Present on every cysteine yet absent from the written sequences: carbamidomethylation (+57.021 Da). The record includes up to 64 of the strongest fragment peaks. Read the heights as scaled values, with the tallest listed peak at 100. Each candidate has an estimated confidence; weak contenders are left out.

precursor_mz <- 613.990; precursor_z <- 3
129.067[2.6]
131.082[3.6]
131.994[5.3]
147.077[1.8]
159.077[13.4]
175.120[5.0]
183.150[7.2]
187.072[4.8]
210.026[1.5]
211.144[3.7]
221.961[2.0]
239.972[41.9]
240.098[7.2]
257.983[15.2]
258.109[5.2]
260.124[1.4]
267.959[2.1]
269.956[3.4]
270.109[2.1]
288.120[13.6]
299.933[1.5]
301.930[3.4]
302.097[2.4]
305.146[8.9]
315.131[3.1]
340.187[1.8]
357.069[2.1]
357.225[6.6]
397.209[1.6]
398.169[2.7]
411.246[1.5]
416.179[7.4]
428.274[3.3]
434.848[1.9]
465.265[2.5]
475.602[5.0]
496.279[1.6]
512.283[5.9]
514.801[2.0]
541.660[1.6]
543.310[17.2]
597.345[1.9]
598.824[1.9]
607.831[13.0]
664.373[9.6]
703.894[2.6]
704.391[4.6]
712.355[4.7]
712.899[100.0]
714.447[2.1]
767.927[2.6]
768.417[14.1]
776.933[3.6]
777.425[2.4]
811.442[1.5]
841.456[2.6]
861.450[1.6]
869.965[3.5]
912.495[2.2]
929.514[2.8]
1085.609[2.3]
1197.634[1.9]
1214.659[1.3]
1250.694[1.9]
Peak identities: 175.120 y1 +R, 428.274 y3 +PR, 357.225 y6^2 +VSV, 929.514 y8 +TD, 465.265 y8^2, 514.801 y9^2 +V, 1085.609 y10 +G, 543.310 y10^2, 1214.659 y11 +E, 607.831 y11^2, 664.373 y12^2 +I, 712.899 y13^2 +P, 776.933 y14^2 +Q, 841.456 y15^2 +E, 869.965 y16^2 +G, 159.077 b2 +TG, 288.120 b3 +E, 416.179 b4 +Q, 411.246 y3-17, 597.345 y5-17, 811.442 y7-17, 912.495 y8-17, 1197.634 y11-17, 598.824 y11-18^2, 703.894 y13-18^2, 704.391 y13-17^2, 767.927 y14-18^2, 768.417 y14-17^2, 861.450 y16-17^2, 270.109 b3-18, 398.169 b4-18, 131.082 a2, 260.124 a3, 183.150 internal-PI-28, 187.072 internal-GE, 211.144 internal-PI, 240.098 internal-EQ-18, 258.109 internal-EQ, 315.131 internal-GEQ, 340.187 internal-PIE, 397.209 internal-PIEG, 496.279 internal-PIEGV
Possible sequences:
1. TGEQPIEGVTDVSVPRR (prob. 0.99)
Modified residues: none
Formula: C77H130N24O28
Explained intensity: 71%
Cleavages seen: 12 of 16
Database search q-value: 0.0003
Order not fixed by the main ion series: T10-D11, V12-V14, P15-R16

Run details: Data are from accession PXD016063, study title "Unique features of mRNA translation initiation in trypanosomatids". The study's record names Leishmania tarentolae and Trypanosoma cruzi strain CL Brener. enzyme=trypsin. The peptides were measured on Q Exactive.